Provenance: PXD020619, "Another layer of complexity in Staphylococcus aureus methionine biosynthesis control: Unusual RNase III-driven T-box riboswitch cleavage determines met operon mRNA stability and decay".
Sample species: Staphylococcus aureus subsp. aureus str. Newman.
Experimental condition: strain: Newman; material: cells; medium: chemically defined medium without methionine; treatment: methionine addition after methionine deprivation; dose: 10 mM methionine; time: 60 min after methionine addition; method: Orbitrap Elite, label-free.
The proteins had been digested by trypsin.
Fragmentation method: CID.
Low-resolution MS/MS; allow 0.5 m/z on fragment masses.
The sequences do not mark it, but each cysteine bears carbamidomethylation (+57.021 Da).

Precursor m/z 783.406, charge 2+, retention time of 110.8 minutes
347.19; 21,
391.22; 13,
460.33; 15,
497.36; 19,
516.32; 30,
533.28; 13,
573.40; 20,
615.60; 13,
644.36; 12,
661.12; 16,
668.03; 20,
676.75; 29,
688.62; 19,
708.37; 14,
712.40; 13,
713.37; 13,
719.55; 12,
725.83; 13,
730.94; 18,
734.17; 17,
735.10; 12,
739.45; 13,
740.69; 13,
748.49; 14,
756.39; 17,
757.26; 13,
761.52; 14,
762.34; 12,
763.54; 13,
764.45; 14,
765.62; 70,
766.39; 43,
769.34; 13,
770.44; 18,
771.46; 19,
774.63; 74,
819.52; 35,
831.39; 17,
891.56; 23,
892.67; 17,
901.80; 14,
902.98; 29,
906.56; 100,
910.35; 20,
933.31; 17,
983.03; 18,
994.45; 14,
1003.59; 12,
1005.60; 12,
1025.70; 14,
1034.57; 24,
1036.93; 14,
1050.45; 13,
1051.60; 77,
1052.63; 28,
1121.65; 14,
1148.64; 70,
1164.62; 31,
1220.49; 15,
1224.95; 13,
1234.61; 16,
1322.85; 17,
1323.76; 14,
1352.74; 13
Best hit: DQGTICIYVAIGQK - very strong
PTMs: only the fixed ones | Theoretical neutral mass: 1564.7919 Da | Backbone bonds with an ion: 8 of 13 | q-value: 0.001 | Protein match: ATP synthase subunit alpha (atpA, A6QIU9) | Organism: Staphylococcus aureus
Peak assignments: 497.36 b5-18; 516.32 y5; 615.60 y6; 770.44 b7-18; 774.63 p-18^2; 891.56 y8; 892.67 y8 M+1; 1034.57 y9-17; 1050.45 b9; 1051.60 y9; 1052.63 y9 M+1; 1121.65 b10; 1164.62 y10; 1234.61 b11; 1322.85 y12; 1323.76 y12 M+1